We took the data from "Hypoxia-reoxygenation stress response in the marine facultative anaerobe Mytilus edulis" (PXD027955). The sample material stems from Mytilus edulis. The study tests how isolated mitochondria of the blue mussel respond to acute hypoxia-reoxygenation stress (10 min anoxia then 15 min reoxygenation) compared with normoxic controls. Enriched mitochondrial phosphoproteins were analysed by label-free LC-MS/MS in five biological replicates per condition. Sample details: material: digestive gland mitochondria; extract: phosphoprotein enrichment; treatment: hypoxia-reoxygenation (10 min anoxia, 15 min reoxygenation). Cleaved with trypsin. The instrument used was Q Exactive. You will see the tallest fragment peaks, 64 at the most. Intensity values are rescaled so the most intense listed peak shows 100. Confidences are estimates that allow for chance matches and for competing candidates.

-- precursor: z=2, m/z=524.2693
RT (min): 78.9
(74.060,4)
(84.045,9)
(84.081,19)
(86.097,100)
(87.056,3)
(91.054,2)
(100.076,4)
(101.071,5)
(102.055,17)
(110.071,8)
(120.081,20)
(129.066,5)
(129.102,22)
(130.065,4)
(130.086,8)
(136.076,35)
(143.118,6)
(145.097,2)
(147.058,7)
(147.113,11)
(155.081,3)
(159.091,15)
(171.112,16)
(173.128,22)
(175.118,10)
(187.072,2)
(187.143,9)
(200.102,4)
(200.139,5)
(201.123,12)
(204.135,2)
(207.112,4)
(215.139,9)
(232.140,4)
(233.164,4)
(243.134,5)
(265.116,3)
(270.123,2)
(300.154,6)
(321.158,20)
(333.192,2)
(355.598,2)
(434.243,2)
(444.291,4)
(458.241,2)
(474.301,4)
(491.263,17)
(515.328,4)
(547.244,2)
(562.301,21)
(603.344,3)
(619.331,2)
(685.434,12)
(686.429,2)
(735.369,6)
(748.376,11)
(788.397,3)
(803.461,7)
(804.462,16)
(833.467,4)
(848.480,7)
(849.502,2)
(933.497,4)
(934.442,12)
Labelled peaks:
147.11 y(1) +K
321.16 y(2) +C(+71.04)
434.24 y(3) +L
491.26 y(4) +G
562.30 y(5) +A
748.38 y(6) +W
934.44 y(8) +GE
171.11 b(2) +LG
300.15 b(3) +E
129.10 y(1)-H2O
130.09 y(1)-NH3
143.12 a(2)
101.07 internal AG-CO
129.07 internal AG
187.07 internal GE
84.05 immonium E-H2O
84.08 immonium K-NH3
86.10 immonium L/I
102.06 immonium E
159.09 immonium W
Peptide candidates:
1) LGEWAGLC(+71.04)K 0.90
Monoisotopic mass: 1046.5219 Da; Mass error: +2.0 ppm; Matched intensity: 54%; Cleavages seen: 8 of 8; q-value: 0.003; Protein: 40S ribosomal protein S12 (MEDL_8657, A0A8S3QDN3); Residues: 152-160; Taxon: Mytilus edulis; Order not fixed by the main ion series: none